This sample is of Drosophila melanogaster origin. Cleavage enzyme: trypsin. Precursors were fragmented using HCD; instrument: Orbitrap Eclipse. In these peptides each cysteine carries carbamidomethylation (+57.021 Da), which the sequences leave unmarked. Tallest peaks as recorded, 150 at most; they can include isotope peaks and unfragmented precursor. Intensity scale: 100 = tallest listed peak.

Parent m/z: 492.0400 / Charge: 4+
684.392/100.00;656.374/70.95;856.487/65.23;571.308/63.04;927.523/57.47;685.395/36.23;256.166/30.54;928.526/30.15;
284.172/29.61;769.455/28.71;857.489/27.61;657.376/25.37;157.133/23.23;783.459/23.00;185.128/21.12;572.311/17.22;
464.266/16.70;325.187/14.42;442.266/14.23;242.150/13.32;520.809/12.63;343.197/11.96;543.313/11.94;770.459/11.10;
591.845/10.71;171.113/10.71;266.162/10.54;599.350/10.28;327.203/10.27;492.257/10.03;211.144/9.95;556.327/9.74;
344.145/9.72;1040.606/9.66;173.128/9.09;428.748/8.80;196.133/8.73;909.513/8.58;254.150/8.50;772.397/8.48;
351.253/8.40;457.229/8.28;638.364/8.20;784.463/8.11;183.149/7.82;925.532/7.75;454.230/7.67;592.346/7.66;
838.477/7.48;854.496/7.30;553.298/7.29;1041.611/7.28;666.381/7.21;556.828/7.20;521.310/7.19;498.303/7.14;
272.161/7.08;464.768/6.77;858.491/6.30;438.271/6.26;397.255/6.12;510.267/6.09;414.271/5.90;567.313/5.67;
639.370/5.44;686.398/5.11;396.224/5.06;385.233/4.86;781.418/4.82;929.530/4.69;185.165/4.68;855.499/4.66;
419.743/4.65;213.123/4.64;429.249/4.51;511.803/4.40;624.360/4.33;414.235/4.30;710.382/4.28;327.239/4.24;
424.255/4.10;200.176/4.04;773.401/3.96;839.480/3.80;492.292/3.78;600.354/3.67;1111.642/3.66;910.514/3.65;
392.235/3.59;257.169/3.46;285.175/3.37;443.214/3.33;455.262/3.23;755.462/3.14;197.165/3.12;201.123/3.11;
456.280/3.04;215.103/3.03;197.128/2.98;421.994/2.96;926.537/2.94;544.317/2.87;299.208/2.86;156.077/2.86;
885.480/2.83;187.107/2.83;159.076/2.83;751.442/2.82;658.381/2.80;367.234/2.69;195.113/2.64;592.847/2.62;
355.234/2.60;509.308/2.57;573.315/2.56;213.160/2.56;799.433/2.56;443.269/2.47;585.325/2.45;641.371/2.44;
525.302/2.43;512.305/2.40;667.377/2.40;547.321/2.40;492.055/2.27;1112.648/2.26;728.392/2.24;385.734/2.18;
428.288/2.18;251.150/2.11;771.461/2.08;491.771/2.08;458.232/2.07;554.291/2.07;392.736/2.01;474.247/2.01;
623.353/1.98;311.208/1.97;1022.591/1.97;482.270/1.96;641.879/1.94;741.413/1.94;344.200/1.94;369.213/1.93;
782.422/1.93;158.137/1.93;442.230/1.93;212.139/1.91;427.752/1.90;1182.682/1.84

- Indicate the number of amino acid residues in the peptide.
  19 residues long.

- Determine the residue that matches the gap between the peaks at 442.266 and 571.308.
  gap=129.042; residue=glutamate (E); residue mass=129.043

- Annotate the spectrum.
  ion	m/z
y2 +HK	284.172
y3 +I	397.255
y4 +T	498.303
y5 +T	599.350
y6 +G	656.374
y7 +L	769.455
y7 2+	385.233
y8 +S	856.487
y8 2+	428.748
y9 +A	927.523
y9 2+	464.266
y10 +L	1040.606
y10 2+	520.809
y11 +A	1111.642
y11 2+	556.327
y12 +A	1182.682
y12 2+	591.845
b3 +KVD	343.197
b4 +V	442.266
b5 +E	571.308
b6 +I	684.392
b7 +V	783.459
b7 2+	392.235
b8 +A	854.496
b8 2+	427.752
b9 +A	925.532
y2-H2O	266.162
y6-H2O	638.364
y7-H2O	751.442
y8-H2O	838.477
y8-H2O 2+	419.743
y9-H2O	909.513
y9-H2O 2+	455.262
y10-H2O	1022.591
y10-H2O 2+	511.803
y11-H2O 2+	547.321
b2-NH3	211.144
b3-H2O	325.187
b4-H2O	424.255
b4-NH3 2+	213.123
b5-H2O	553.298
b6-H2O	666.381
a2	200.176
a4	414.271
a5	543.313
a7	755.462
internal-AL-CO	157.133
internal-AS	159.076
internal-VA	171.113
internal-SL-CO	173.128
internal-AL	185.128
internal-IV-CO	185.165
internal-VD-CO	187.107
internal-SL	201.123
internal-IV	213.160
internal-VD	215.103
internal-VAA	242.150
internal-IH	251.150
internal-LAS-H2O	254.150
internal-AAL	256.166
internal-LAS	272.161
internal-AALA	327.203
internal-DVE	344.145
internal-IVAA	355.234
internal-VDVE	443.214
internal-DVEI	457.229
internal-AL-CO isotope	158.137
internal-AAL isotope	257.169
y2 isotope	285.175
b3 isotope	344.200
y7 2+ isotope	385.734
b7 2+ isotope	392.736
y8 2+ isotope	429.249
b4 isotope	443.269
internal-DVEI isotope	458.232
y9 2+ isotope	464.768
y10-H2O 2+ isotope	512.305
y10 2+ isotope	521.310
a5 isotope	544.317
y11 2+ isotope	556.828
b5 isotope	572.311
b5 2nd isotope	573.315
y12 2+ isotope	592.346
y12 2+ 2nd isotope	592.847
y5 isotope	600.354
y6-H2O isotope	639.370
y6 isotope	657.376
y6 2nd isotope	658.381
b6 isotope	685.395
b6 2nd isotope	686.398
y7 isotope	770.459
y7 2nd isotope	771.461
b7 isotope	784.463
y8-H2O isotope	839.480
b8 isotope	855.499
y8 isotope	857.489
y8 2nd isotope	858.491
y9-H2O isotope	910.514
b9 isotope	926.537
y9 isotope	928.526
y9 2nd isotope	929.530
y10 isotope	1041.611
y11 isotope	1112.648

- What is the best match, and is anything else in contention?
  KVDVEIVAALASLGTTIHK (99%)